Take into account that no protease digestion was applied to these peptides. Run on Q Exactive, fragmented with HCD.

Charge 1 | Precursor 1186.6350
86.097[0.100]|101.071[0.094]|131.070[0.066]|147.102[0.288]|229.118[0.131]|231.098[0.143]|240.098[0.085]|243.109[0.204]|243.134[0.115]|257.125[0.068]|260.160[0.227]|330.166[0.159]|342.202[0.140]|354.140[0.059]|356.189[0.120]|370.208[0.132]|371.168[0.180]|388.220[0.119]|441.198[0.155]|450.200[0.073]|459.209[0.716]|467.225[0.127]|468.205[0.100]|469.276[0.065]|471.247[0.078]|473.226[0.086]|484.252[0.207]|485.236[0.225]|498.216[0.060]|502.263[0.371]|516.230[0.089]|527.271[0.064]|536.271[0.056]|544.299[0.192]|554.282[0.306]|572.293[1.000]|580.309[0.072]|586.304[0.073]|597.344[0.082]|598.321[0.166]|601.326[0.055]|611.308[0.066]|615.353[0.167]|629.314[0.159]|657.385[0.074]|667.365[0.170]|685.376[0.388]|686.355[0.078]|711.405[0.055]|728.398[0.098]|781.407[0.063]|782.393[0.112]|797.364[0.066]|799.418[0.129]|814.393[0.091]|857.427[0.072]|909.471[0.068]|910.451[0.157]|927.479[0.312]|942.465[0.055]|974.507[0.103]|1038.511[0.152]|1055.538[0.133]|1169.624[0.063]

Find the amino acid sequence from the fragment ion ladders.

Precursor neutral mass is 1185.628 Da (m/z 1186.6350, charge state 1+).

y-ion series, C-terminus onward, starting at 19.018 (water plus a proton):
y2 260.160: +241.142 = possibly L/I + Q (order not shown)
y3 388.220: +128.060 = Q
y4 502.263: +114.043 = N
y5 615.353: +113.090 = L/I
Final y -> MH+: 571.28 = an open gap

Take a proton (1.007) as the start and read the b series from the N-terminus:
b2 231.098: +230.091 = possibly E + T, or M + V (order not shown)
b3 330.166: +99.068 = V
b4 459.209: +129.043 = E
b5 572.293: +113.084 = L/I
b6 685.376: +113.083 = L/I
b7 799.418: +114.042 = N
b8 927.479: +128.061 = Q
b9 1055.538: +128.059 = Q
From the final b ion to the full peptide (MH+, water subtracted): 113.09 = L/I

The steps fix {230.091}VELLNQQL, where a mass stands for residues that they leave open. Each L may be isoleucine.

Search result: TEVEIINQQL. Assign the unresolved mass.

230.091 Da is TE, whose residues add up to 230.090.
Calculated mass 1185.624 Da; observed 1185.628 Da.

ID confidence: almost certain
Explained peaks: 86.097 is imm(L/I), 101.071 is imm(Q), 229.118 is int EV, 231.098 is b2, 243.109 is int NQ, 243.134 is int EI, 257.125 is int QQ, 260.160 is y2, 330.166 is b3, 342.202 is int VEI, 370.208 is y3-H2O, 371.168 is int NQQ, 388.220 is y3, 459.209 is b4, 469.276 is int IINQ, 471.247 is int EVEI, 484.252 is y4-H2O, 502.263 is y4, 544.299 is a5, 554.282 is b5-H2O, 572.293 is b5, 598.321 is y5-NH3, 615.353 is y5, 657.385 is a6, 667.365 is b6-H2O, 685.376 is b6, 711.405 is y6-NH3, 781.407 is b7-H2O, 782.393 is b7-NH3, 799.418 is b7, 909.471 is b8-H2O, 910.451 is b8-NH3, 927.479 is b8, 1038.511 is b9-NH3, 1055.538 is b9